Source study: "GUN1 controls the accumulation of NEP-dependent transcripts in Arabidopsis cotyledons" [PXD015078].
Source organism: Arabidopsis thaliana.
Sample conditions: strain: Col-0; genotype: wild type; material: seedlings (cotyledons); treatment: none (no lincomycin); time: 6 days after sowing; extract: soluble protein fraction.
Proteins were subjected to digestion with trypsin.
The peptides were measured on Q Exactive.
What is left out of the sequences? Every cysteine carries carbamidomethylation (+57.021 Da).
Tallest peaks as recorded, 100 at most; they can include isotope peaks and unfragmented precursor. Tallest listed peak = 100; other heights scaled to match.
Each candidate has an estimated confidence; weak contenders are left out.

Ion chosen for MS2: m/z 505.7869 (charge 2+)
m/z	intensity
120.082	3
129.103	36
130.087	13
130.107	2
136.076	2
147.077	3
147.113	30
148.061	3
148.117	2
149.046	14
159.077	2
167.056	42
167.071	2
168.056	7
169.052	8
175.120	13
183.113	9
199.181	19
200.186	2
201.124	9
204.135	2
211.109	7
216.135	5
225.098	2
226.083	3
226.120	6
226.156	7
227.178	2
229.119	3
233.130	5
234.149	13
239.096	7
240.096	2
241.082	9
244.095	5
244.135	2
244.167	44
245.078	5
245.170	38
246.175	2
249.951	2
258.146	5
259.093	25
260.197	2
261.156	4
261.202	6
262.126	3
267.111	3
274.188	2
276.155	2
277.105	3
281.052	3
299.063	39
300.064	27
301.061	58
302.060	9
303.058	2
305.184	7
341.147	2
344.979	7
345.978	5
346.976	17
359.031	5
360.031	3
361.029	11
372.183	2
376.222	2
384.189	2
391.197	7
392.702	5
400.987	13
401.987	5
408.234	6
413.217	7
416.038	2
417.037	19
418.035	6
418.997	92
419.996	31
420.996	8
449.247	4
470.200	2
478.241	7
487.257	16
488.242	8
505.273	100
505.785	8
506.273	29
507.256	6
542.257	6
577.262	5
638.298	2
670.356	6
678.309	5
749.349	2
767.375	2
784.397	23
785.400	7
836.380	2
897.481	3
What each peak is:
147.113 y1+
276.155 y2+
413.217 y3+
542.257 y4+
670.356 y5+
784.397 y6+
392.702 y6++
897.481 y7+
449.247 y7++
227.178 b2+
129.103 y1-H2O+
130.087 y1-NH3+
258.146 y2-H2O+
767.375 y6-NH3+
384.189 y6-NH3++
226.156 b4-H2O++
199.181 a2+
505.785 prec++
130.107 y1-H2O+ iso1
148.117 y1+ iso1
200.186 a2+ iso1
785.400 y6+ iso1
Suggested sequence: LLNKEHEK (confidence 0.99)
Chemical formula: C44H75N13O14
Precursor error: +3.6 ppm
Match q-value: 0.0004
Neutral mass: 1009.559 Da
Residues the ladder does not order: none